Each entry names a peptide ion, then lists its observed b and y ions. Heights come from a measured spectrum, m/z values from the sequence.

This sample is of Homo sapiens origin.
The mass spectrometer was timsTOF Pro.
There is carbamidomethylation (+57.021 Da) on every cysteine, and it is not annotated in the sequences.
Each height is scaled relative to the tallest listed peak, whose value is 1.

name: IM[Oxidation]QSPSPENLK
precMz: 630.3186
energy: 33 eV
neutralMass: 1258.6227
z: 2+
mzs: [261.127, 389.185, 476.217, 503.282, 600.335, 687.367, 757.355, 784.420, 871.452, 886.398, 999.511]
intensities: [0.97, 0.58, 0.36, 0.29, 0.82, 0.53, 0.27, 0.71, 0.75, 0.35, 1.00]
label: ["b2", "b3", "b4", "y4", "y5", "y6", "b7", "y7", "y8", "b8", "y9"]

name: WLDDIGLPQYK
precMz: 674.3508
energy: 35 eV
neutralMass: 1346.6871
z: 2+
mzs: [310.176, 438.235, 530.225, 535.287, 643.309, 648.372, 700.330, 705.393, 813.414, 818.477, 933.504, 1038.526, 1048.531, 1161.615]
intensities: [0.47, 0.28, 0.49, 1.00, 0.14, 0.12, 0.21, 0.49, 0.20, 0.24, 0.05, 0.28, 0.43, 0.28]
label: ["y2", "y3", "b4", "y4", "b5", "y5", "b6", "y6", "b7", "y7", "y8", "b9", "y9", "y10"]

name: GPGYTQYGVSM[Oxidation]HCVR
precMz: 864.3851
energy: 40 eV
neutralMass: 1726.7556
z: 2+
mzs: [274.187, 375.166, 434.218, 476.214, 571.277, 604.273, 718.312, 767.336, 805.344, 824.357, 904.413, 923.426, 961.434, 1124.498, 1157.493, 1252.556, 1294.552, 1353.604]
intensities: [0.40, 0.61, 0.98, 0.16, 0.46, 0.31, 0.37, 0.14, 0.40, 0.27, 0.35, 0.23, 1.00, 0.37, 0.06, 0.28, 0.06, 0.29]
label: ["y2", "b4", "y3", "b5", "y4", "b6", "y5", "b7", "y6", "b8", "y7", "b9", "y8", "y9", "b11", "y10", "b12", "y11"]

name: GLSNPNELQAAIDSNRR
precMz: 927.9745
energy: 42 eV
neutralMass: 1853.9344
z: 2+
mzs: [331.220, 445.263, 532.295, 647.322, 1386.708, 1483.761]
intensities: [0.94, 1.00, 0.75, 0.50, 0.22, 0.26]
label: ["y2", "y3", "y4", "y5", "y12", "y13"]

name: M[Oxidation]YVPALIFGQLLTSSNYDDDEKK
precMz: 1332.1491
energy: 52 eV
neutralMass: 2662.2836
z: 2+
mzs: [275.208, 311.106, 404.250, 410.174, 578.264, 634.304, 691.348, 749.331, 804.432, 912.395, 951.501, 1362.749, 1414.633]
intensities: [0.57, 1.00, 0.44, 0.60, 0.59, 0.66, 0.36, 0.36, 0.56, 0.43, 0.30, 0.09, 0.45]
label: ["y2", "b2", "y3", "b3", "b5", "y5", "b6", "y6", "b7", "y7", "b8", "b12", "y12"]

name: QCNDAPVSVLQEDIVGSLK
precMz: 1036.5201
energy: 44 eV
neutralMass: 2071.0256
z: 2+
mzs: [260.197, 289.096, 347.229, 403.139, 404.250, 503.319, 518.166, 589.203, 616.403, 686.256, 731.430, 785.325, 860.472, 872.357, 971.425, 988.531, 1084.509, 1101.615, 1200.683, 1212.568, 1287.715, 1483.837, 1554.874, 1669.901]
intensities: [0.24, 0.28, 0.31, 0.21, 0.46, 0.44, 0.49, 1.00, 0.28, 0.23, 0.42, 0.28, 0.10, 0.23, 0.29, 0.12, 0.26, 0.32, 0.20, 0.21, 0.17, 0.25, 0.12, 0.05]
label: ["y2", "b2", "y3", "b3", "y4", "y5", "b4", "b5", "y6", "b6", "y7", "b7", "y8", "b8", "b9", "y9", "b10", "y10", "y11", "b11", "y12", "y14", "y15", "y16"]